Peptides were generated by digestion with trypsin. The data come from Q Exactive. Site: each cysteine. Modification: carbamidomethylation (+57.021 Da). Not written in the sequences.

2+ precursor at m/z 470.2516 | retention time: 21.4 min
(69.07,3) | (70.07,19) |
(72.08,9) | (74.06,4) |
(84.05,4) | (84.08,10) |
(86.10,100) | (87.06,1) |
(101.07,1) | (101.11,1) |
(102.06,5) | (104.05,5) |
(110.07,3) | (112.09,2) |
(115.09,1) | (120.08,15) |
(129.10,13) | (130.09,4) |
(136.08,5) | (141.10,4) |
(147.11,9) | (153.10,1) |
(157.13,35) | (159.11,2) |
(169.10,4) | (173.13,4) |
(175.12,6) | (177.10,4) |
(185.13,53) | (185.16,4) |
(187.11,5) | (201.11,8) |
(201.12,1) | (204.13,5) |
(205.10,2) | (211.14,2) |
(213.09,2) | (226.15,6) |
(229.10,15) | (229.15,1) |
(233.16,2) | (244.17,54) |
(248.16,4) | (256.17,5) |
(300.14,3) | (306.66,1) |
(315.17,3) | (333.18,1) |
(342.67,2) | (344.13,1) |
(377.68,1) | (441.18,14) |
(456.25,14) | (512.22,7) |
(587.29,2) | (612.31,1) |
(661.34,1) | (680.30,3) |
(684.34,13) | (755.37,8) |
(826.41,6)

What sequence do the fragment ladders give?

With a charge of 2+, the precursor at m/z 470.2516 amounts to 938.489 Da as a neutral molecule.

y series | from C-terminus | start H2O + H+ (19.018):
y1 147.11: +128.09 = K
y2 244.17: +97.06 = P
y4 456.25: +212.08 = possibly D + P
y5 587.29: +131.04 = M
y6 684.34: +97.05 = P
y7 755.37: +71.03 = A
y8 826.41: +71.04 = A
Spacing between the final y ion and MH+: 113.09 = L/I

In the b series, reading runs from the N-terminus and begins at a proton (1.007):
b2 185.13: +184.12 = possibly A + L/I
b3 256.17: +71.04 = A

Reading, N- to C-terminus: LAAPM<212.08>PK (unresolved stretches are given as masses). Read L as L or I.

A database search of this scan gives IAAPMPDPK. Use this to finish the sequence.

PD weighs 212.080, for the gap of 212.08.
Its calculated mass is 938.490 Da, and the precursor gives 938.489.

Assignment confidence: 0.99
Ion assignments:
ion	m/z
y1	147.11
y2	244.17
y4	456.25
y5	587.29
y6	684.34
y6++	342.67
y7	755.37
y8	826.41
b2	185.13
b3	256.17
y1-H2O	129.10
y1-NH3	130.09
y2-H2O	226.15
a2	157.13
internal-AP-CO	141.10
internal-AP	169.10
internal-PM-CO	201.11
internal-PD	213.09
internal-PM	229.10
internal-APM	300.14
internal-MPD	344.13
internal-PMPD	441.18
P immonium	70.07
K-NH3 immonium	84.08
L/I immonium	86.10
K immonium	101.11
M immonium	104.05